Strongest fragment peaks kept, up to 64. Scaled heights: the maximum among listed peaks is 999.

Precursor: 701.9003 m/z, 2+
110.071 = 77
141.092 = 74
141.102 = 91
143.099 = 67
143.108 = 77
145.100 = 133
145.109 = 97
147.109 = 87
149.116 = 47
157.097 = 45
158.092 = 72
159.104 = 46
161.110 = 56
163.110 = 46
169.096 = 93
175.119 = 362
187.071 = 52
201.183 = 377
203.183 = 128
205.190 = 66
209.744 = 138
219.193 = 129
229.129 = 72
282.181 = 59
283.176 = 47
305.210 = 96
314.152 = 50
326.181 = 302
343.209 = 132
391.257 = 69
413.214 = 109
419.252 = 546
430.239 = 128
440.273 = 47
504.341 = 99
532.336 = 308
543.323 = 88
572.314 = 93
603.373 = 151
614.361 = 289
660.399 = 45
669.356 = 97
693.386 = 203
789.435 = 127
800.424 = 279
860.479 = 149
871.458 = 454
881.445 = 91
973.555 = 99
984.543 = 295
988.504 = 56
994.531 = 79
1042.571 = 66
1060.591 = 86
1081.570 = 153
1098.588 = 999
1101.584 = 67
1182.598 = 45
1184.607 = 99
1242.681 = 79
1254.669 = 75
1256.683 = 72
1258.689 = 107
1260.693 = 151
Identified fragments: {"y1+": 175.119, "y3+": 343.209, "y4+": 430.239, "y5+": 543.323, "y6+": 614.361, "y8+": 800.424, "y9+": 871.458, "y10+": 984.543, "b1+": 419.252, "b2+": 532.336, "b3+": 603.373, "b4+": 660.399, "b5+": 789.435, "b6+": 860.479, "b7+": 973.555, "b8+": 1060.591, "y1-NH3+": 158.092, "y2-NH3+": 229.129, "y3-NH3+": 326.181, "y4-NH3+": 413.214, "b8-H2O+": 1042.571, "a1+": 391.257, "a2+": 504.341, "parent-NH3++": 693.386, "internal-PA-CO": 141.102, "internal-PA": 169.096, "internal-GE": 187.071, "intact tag": 305.210}
Possible sequences: {"(+304.21)-NLAGEALSPAR": "99%"}
Modifications: an iTRAQ 8-plex tag on the N-terminus; Chemical formula: C53[13C]7H103N18[15N]O19; Theoretical neutral mass: 1401.7883 Da; Mass error: -1.6 ppm; Intensity explained: 54%

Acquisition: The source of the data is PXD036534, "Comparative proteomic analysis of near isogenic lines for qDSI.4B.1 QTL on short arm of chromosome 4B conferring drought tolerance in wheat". Sample species: Triticum aestivum. The proteins were cleaved with trypsin. The instrument was Q Exactive HF.